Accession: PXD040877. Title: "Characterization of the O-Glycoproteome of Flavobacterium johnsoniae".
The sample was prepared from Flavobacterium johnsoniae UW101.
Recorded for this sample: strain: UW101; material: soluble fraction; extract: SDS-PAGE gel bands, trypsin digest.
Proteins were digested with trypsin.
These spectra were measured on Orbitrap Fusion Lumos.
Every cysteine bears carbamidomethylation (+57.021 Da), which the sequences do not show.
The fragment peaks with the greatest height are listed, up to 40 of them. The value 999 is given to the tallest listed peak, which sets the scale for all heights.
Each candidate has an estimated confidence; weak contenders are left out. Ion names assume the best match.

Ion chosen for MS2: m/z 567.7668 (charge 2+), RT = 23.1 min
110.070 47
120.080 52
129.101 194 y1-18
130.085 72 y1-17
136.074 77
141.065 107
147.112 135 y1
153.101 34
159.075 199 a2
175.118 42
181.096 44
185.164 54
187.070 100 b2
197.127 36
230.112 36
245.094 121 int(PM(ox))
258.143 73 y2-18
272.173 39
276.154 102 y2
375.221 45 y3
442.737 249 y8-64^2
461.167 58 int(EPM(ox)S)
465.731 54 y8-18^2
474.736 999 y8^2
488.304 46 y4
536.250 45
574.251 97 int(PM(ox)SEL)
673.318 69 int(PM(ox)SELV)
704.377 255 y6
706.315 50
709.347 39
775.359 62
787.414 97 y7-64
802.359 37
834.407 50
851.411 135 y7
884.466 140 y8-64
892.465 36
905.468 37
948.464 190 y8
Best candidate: GEPM(ox)SELVEK
How sure: 99%
Modified residues: oxidation on M4 | Precursor error: -7.4 ppm | Bonds covered: 7 of 9 | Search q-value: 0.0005 | Taxon: Flavobacterium johnsoniae